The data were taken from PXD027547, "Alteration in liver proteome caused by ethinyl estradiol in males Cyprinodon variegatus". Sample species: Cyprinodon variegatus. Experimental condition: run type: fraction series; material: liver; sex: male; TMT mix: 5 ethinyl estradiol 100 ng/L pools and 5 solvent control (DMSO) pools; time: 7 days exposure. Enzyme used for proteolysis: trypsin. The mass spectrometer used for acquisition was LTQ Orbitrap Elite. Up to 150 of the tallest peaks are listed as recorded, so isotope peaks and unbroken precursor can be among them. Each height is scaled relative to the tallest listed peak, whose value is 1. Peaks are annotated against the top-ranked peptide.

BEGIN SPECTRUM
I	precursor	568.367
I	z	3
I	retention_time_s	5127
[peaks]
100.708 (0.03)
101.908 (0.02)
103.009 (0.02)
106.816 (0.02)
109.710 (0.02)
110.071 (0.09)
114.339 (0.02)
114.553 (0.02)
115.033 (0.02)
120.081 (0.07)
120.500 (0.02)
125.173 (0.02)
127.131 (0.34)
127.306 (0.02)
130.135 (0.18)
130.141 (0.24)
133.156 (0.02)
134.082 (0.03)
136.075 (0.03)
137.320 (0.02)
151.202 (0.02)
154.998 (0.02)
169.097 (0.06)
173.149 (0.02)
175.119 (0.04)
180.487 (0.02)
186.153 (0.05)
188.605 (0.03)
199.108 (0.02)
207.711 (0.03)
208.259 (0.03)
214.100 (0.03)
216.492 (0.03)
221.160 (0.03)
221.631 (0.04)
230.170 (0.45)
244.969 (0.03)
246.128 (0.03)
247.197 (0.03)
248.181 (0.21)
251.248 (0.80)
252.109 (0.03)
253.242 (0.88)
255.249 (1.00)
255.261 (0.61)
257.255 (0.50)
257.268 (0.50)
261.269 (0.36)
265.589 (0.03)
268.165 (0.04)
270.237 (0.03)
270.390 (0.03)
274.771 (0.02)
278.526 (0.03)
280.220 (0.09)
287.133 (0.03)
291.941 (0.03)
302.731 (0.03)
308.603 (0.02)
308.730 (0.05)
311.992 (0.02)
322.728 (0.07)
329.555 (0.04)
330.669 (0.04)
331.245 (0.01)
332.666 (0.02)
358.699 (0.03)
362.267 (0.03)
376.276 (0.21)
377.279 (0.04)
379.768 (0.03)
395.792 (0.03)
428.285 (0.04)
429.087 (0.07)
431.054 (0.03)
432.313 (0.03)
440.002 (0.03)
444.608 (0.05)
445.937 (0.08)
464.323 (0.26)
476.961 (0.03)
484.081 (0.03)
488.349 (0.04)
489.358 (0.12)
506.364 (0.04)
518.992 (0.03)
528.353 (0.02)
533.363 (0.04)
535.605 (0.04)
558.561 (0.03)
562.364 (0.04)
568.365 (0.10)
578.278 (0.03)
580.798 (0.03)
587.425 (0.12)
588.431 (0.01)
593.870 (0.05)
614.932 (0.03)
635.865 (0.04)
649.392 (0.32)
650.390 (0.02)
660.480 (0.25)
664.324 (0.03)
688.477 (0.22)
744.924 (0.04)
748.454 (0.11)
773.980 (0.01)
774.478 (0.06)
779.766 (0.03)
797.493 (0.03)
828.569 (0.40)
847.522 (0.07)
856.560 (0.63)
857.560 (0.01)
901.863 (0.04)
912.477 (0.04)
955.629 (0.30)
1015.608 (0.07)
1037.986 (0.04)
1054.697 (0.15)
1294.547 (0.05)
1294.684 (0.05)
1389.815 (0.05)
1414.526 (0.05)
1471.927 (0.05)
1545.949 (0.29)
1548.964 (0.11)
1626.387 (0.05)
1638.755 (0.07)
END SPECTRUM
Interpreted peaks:
y1 +K[+229.1629]: 376.28
y2 +L: 489.36
y3 +C[+57.0215]: 649.39
y4 +V: 748.45
y5 +V: 847.52
y7 +PA: 1015.61
b1 +[+229.1629]-K[+229.1629]: 587.43
b2 +T: 688.48
b4 +PA: 856.56
b5 +V: 955.63
b6 +V: 1054.70
a2: 660.48
a4: 828.57
parent-H2O+++: 562.36
parent+++: 568.37
PAV internal: 268.17
tag ion: 230.17
tag reporter: 127.13
tag reporter: 130.14
tag reporter: 130.14
y1 M+1: 377.28
b1 M+1: 588.43
y3 M+1: 650.39
b4 M+1: 857.56
Possible peptides:
1) [+229.1629]-K[+229.1629]TPAVVC[+57.0215]LK[+229.1629], probability 99%
Formula: C69[13C]12H142N15[15N]3O18S; Matched intensity: 33%; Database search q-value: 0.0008; Source protein: Hypoxia up-regulated protein 1 (A0A3Q2FCG5); Position in protein: 66-74; Neutral mass: 1702.079 Da